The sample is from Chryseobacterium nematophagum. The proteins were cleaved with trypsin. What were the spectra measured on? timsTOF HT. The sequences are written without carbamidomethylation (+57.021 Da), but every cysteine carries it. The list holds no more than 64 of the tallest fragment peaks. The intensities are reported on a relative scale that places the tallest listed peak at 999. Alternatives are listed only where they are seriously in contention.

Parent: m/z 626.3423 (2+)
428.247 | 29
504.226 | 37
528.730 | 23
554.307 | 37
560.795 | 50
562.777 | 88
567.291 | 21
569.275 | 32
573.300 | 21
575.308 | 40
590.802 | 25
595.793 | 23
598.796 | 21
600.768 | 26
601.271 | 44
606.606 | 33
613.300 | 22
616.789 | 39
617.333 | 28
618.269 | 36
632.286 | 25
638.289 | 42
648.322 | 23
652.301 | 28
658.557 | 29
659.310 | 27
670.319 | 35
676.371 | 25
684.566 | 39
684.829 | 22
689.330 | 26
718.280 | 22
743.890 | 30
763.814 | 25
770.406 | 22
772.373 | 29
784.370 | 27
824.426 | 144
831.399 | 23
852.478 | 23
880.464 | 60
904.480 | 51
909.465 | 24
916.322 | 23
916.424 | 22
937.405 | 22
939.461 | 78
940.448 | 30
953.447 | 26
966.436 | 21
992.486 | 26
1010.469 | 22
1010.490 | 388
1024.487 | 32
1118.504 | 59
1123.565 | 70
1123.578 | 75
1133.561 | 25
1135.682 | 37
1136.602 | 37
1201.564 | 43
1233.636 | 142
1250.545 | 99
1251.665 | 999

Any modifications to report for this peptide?
No modification to report.

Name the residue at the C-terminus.
Arginine, i.e. R.

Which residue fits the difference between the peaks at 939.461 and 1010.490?
The gap amounts to 71.029; the matching residue is alanine (A) at residue mass 71.037.

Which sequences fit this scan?
KIADFTNSSIR (confidence 99%)

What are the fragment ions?
b4 (428.247); b5 (575.308); p-H2O^2 (617.333); b6 (676.371); y7 (824.426); y8 (939.461); y9-H2O (992.486); y9 (1010.490); y10 (1123.578); p (1251.665)